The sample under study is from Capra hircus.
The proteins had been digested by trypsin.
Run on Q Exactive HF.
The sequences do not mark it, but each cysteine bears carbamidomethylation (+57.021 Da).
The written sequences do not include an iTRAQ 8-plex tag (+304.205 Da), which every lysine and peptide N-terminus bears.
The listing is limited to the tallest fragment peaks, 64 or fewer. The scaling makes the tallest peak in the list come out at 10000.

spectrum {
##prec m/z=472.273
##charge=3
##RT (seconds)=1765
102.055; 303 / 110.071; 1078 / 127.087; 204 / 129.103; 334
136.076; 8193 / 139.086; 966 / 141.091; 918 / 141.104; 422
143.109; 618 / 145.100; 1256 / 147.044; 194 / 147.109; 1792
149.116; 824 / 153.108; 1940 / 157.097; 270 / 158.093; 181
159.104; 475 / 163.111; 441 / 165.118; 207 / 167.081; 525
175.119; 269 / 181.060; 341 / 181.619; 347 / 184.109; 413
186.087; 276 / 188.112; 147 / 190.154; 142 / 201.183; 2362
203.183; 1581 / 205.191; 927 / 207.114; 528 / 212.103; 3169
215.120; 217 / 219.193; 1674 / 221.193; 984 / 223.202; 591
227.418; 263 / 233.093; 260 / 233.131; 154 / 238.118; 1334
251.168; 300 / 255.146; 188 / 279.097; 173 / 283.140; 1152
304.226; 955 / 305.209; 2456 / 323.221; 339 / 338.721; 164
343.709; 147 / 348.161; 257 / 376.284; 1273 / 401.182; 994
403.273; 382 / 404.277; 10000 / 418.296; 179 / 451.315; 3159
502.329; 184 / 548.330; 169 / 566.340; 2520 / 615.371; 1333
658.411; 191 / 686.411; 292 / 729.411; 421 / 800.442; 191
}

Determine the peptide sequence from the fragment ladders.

The precursor appears at m/z 472.273 with charge 3+; its neutral mass is 1413.797 Da.

Here is the y series, read from the C-terminus and starting from water plus a proton (19.018):
y1 451.315: +432.297 = K(+304.21)
y2 566.340: +115.025 = D
y3 729.411: +163.071 = Y
y4 800.442: +71.031 = A
From the final y ion to the whole peptide (MH+): 614.36 = residues left unassigned

Starting from a proton (1.007), the b series reads from the N-terminus:
b1 404.277: +403.270 = V with the terminal +304.21
b3 615.371: +211.094 = perhaps N + P (order unknown)
b4 686.411: +71.040 = A
How far from the last b ion to MH+ minus water? 710.38 = residues left unassigned

From these steps alone: V[211.094 Da]AYDK.

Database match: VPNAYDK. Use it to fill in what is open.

211.094 Da is PN, whose residues add up to 211.096.
The peptide's calculated mass is 1413.808 Da.

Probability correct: 0.98
Interpreted peaks: 136.08: Imm-Y | 186.09: int NA | 212.10: int PN | 279.10: int YD | 283.14: int PNA | 305.21: intact tag | 376.28: a1 | 404.28: b1 | 451.32: y1 | 548.33: y2-H2O | 566.34: y2 | 615.37: b3 | 658.41: a4 | 686.41: b4 | 729.41: y3 | 800.44: y4